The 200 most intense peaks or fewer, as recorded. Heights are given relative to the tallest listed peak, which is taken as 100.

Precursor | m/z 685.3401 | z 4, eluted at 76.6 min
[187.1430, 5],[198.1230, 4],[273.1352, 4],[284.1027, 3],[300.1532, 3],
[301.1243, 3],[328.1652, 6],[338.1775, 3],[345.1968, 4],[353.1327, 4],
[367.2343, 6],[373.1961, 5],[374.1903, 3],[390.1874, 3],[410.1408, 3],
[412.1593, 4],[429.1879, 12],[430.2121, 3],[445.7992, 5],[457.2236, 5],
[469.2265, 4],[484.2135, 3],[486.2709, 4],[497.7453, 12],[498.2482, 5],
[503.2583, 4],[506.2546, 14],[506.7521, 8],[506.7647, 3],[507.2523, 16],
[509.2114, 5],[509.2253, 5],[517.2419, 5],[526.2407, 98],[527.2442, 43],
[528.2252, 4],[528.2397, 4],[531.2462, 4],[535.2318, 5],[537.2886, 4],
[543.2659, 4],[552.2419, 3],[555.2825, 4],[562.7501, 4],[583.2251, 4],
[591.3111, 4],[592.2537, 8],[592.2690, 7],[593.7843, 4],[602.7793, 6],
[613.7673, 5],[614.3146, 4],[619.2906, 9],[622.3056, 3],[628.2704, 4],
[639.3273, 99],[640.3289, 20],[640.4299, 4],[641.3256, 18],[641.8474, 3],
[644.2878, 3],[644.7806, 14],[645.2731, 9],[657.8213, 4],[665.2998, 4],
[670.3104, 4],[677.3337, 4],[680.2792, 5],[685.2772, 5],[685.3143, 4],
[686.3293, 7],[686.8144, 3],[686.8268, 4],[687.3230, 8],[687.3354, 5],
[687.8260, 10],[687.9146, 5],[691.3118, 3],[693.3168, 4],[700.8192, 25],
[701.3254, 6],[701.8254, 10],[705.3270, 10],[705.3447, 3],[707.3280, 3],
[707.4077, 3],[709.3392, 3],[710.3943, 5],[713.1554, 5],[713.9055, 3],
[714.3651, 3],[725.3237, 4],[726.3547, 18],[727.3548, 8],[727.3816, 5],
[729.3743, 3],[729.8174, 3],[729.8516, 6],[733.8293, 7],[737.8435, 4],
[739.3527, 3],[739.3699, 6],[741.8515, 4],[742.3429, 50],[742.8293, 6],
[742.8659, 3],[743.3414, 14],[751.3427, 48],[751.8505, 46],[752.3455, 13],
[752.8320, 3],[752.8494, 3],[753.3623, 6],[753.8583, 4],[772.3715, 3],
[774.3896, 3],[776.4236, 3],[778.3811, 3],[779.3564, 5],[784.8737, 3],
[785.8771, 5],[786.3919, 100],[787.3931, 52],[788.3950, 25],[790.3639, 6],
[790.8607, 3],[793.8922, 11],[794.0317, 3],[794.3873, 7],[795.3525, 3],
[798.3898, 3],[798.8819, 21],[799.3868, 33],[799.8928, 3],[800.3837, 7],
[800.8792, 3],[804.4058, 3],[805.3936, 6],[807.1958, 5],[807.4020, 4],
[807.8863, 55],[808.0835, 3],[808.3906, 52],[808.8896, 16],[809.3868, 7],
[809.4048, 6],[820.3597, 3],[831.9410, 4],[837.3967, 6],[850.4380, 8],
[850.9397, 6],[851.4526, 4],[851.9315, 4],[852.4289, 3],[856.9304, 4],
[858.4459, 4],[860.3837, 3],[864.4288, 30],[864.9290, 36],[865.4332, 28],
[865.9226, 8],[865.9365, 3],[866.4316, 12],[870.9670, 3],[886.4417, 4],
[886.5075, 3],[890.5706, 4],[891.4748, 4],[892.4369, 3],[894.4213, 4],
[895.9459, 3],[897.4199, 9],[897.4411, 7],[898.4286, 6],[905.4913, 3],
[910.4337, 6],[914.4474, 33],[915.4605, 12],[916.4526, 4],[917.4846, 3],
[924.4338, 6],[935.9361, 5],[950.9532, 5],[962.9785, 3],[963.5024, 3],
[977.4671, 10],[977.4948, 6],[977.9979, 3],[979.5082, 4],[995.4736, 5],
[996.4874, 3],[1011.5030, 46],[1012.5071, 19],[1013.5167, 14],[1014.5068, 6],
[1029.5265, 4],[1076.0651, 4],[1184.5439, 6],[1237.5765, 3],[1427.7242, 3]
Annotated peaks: {"338.1775": "y2 +YR", "469.2265": "y3 +M", "526.2407": "y4 +G", "639.3273": "y5 +L", "786.3919": "y6 +F", "914.4474": "y7 +Q", "1011.5030": "y8 +P", "506.2546": "y8^2", "301.1243": "b2 +YH", "429.1879": "b3 +Q", "592.2537": "b4 +Y", "705.3270": "b5 +I", "804.4058": "b6 +V", "644.2878": "b10^2", "700.8192": "b11^2 +I", "751.3427": "b12^2 +T", "807.8863": "b13^2 +L", "864.4288": "b14^2 +L", "509.2114": "y4-NH3", "622.3056": "y5-NH3", "897.4199": "y7-NH3", "497.7453": "y8-NH3^2", "412.1593": "b3-NH3", "687.3230": "b5-H2O", "742.3429": "b12-H2O^2", "742.8293": "b12-NH3^2", "798.8819": "b13-H2O^2", "273.1352": "a2", "677.3337": "a5", "486.2709": "int. LPQF", "498.2482": "y8-NH3^2 13C", "506.7521": "y8^2 13C", "527.2442": "y4 13C", "640.3289": "y5 13C", "701.3254": "b11^2 13C", "701.8254": "b11^2 13C2", "751.8505": "b12^2 13C", "752.3455": "b12^2 13C2", "752.8494": "b12^2 13C3", "787.3931": "y6 13C", "788.3950": "y6 13C2", "799.3868": "b13-H2O^2 13C", "799.8928": "b13-H2O^2 13C2", "808.3906": "b13^2 13C", "808.8896": "b13^2 13C2", "809.3868": "b13^2 13C3", "864.9290": "b14^2 13C", "865.4332": "b14^2 13C2", "865.9365": "b14^2 13C3", "898.4286": "y7-NH3 13C", "1012.5071": "y8 13C", "1013.5167": "y8 13C2"}
Assignment: YHQYIVEC(+57.02)HGITLLPQFLGMYR
Confidence: 99%
Modifications: carbamidomethylation on C8
Mass error: -7.1 ppm
Intensity explained: 62%
Cleavages seen: 16 of 21
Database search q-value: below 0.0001
Protein: Phosphatidylinositol 5-phosphate 4-kinase type-2 alpha (PIP4K2A, P48426)
Neutral mass: 2737.331 Da

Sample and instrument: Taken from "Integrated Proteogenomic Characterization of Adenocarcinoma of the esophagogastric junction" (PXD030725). The biological material was derived from Homo sapiens. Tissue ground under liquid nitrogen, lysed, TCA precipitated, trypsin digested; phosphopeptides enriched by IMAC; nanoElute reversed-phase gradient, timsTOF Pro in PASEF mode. The sample: material: esophagogastric junction tissue. Enzymatic digestion was performed using trypsin.